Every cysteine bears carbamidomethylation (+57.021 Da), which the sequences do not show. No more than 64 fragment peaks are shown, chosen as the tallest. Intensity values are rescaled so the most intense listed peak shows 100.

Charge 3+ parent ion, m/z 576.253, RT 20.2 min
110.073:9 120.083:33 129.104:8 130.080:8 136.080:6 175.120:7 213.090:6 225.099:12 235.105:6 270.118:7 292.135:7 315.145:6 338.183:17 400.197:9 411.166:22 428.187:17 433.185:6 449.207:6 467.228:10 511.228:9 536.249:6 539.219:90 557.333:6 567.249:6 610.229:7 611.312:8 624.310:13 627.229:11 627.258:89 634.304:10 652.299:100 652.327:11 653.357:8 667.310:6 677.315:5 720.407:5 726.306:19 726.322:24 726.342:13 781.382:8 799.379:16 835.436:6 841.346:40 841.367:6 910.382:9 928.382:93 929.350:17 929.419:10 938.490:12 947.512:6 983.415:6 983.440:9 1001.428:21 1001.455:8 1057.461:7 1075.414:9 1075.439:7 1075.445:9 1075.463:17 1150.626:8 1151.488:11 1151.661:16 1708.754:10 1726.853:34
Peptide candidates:
#1 HSGEQLFSDVCEYR: 0.99
Mods: only the fixed ones
Molecular formula: C73H107N21O26S
Matched intensity: 65%
Bonds covered: 11 of 13
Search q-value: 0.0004
From protein: Hillarin (TcWFU_004277, A0ABR4QQT5)
Fragment ions: y1 (175.12) | y2 (338.18) | y3 (467.23) | y4 (627.26) | y5 (726.32) | y6 (841.35) | y7 (928.38) | y8 (1075.45) | b2 (225.10) | b4 (411.17) | b5 (539.22) | b5++ (270.12) | b6 (652.30) | b7 (799.38) | b7++ (400.20) | b9 (1001.43) | y3-H2O (449.21) | y4-NH3 (610.23) | y7-H2O (910.38) | y8-H2O (1057.46) | b6-H2O (634.30) | b9-H2O (983.42) | a5 (511.23) | a6 (624.31) | imm H (110.07) | imm F (120.08)

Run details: The sample was sourced from Taenia hydatigena. The sample was digested using trypsin. What were the spectra measured on? TripleTOF 5600.